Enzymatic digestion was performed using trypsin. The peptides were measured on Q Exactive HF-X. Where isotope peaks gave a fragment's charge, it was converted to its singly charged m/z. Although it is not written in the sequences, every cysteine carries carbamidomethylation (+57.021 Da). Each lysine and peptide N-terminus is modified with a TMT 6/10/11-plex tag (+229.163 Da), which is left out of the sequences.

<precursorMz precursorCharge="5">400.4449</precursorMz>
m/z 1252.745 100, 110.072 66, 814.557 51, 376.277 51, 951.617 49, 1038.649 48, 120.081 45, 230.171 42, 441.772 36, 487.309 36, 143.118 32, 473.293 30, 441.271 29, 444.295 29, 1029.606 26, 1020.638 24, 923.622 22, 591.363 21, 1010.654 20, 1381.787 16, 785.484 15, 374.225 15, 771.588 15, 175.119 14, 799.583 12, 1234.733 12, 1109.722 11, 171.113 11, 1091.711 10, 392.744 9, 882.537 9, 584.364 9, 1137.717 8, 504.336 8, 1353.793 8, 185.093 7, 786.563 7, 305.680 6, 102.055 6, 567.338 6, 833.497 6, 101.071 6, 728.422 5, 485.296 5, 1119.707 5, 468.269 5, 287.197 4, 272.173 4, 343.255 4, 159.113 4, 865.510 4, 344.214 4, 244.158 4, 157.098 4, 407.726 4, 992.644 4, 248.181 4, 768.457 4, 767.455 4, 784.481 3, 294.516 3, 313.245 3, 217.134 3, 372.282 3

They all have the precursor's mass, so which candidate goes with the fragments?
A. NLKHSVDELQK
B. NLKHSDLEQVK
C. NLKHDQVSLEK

A: NLKHSVDELQK.

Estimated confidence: 99%
Fragment assignments: [(376.277, "y1"), (504.336, "y2"), (344.214, "b1"), (814.557, "b3"), (951.617, "b4"), (1038.649, "b5"), (1137.717, "b6"), (1252.745, "b7"), (1381.787, "b8"), (487.309, "y2-17"), (244.158, "y2-17^2"), (1020.638, "b5-18"), (1119.707, "b6-18"), (1234.733, "b7-18"), (786.563, "a3"), (923.622, "a4"), (1010.654, "a5"), (1109.722, "a6"), (1353.793, "a8"), (101.071, "Imm-Q"), (102.055, "Imm-E"), (110.072, "Imm-H"), (230.171, "whole tag")]